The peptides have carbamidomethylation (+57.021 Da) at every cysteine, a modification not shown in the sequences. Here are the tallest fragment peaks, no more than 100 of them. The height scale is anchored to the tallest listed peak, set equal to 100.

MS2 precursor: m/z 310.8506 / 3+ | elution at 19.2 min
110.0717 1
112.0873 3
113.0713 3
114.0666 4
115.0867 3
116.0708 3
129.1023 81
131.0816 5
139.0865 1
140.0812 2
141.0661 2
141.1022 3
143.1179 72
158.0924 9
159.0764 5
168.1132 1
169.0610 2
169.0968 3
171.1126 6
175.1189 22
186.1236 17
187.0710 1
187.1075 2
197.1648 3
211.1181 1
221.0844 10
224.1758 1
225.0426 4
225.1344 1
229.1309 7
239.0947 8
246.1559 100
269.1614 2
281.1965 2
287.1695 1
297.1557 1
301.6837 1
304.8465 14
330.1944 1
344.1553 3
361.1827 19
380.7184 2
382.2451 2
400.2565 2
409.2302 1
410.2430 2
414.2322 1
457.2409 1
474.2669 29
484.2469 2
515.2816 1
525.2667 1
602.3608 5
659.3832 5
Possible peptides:
  GLTGKLDAR (near certain)
Calculated mass: 929.5294 Da
Share of listed intensity explained: 69%
Bond coverage: 7 of 8
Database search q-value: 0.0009
Residues the ladder does not order: G1-L2
Ions assigned:
175.1189: y1 +R
246.1559: y2 +A
361.1827: y3 +D
474.2669: y4 +L
602.3608: y5 +K
301.6837: y5²⁺
659.3832: y6 +G
330.1944: y6²⁺
380.7184: y7²⁺ +T
171.1126: b2 +GL
158.0924: y1-NH3
229.1309: y2-NH3
344.1553: y3-NH3
457.2409: y4-NH3
143.1179: a2
304.8465: p-H2O³⁺
131.0816: int(TG-CO)
141.0661: int(TG-H2O)
159.0764: int(TG)
186.1236: int(GK)
187.0710: int(DA)
269.1614: int(TGK-H2O)
287.1695: int(TGK)
400.2565: int(LTGK)
414.2322: int(GKLD)
112.0873: imm R-NH3

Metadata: enzyme=trypsin. Acquired on Q Exactive with HCD.